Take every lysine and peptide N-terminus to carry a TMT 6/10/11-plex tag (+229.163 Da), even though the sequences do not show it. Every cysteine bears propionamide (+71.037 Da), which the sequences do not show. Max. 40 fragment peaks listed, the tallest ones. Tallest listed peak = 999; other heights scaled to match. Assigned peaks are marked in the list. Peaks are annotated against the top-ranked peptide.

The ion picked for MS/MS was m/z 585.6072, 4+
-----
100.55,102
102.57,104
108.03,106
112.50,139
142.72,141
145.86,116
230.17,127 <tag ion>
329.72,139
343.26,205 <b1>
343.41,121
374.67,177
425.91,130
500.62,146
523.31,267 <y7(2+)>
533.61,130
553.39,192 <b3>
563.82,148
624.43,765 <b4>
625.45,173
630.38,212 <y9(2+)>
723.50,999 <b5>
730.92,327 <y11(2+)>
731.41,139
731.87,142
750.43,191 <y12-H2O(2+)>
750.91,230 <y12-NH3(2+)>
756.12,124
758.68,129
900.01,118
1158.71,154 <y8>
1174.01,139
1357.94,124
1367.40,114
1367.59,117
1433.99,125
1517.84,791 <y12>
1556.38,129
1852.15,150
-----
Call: LPLAVVGSNTIIEVN(deam)GKR (80%)

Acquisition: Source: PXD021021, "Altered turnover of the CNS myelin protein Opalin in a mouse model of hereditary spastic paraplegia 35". Sample from Mus musculus. Sample conditions: material: brain myelin; mixed conditions: wild type and FA2H knockout at 6, 13 and 17 months. Protease: trypsin. Instrument for these spectra: LTQ Orbitrap Velos. Multiply charged fragments may be listed at their singly charged m/z, since the data were charge-deconvoluted.